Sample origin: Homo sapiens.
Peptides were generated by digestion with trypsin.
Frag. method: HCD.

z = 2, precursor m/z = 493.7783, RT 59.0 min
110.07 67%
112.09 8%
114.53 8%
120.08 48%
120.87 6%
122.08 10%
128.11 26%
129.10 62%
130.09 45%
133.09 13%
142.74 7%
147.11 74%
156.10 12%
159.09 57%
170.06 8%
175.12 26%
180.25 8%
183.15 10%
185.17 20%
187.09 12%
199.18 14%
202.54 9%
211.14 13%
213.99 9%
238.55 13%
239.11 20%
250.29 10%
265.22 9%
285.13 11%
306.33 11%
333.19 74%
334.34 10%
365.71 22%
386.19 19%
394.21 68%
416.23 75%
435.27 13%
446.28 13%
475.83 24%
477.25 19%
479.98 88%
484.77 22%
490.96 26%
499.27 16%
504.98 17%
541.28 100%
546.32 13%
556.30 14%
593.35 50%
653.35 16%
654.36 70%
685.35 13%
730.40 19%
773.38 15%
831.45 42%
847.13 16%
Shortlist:
1. [Acetyl]-LTHFIWK - 99%
Molecular formula: C50H71N11O10
Calculated monoisotopic mass: 985.5385 Da
Intensity explained: 67%
Cleavages seen: 6 of 6
Protein: Flavin-containing monooxygenase 5 (FMO5, P49326)
Residues: 240-246
Measured neutral mass: 985.542 Da
Order taken from the database: none
Matched peaks: 541.28 is b4, 416.23 is y6(2+), 333.19 is y2, 147.11 is y1, 654.36 is b5, 394.21 is b3, 110.07 is H immonium, 129.10 is y1-18, 159.09 is W immonium, 593.35 is y4, 120.08 is F immonium, 130.09 is y1-17, 831.45 is y6, 128.11 is a1, 484.77 is precursor-18(2+), 365.71 is y5(2+), 239.11 is TH internal, 730.40 is y5, 386.19 is THF internal, 499.27 is THFI internal, 446.28 is y3, 156.10 is b1, 285.13 is HF internal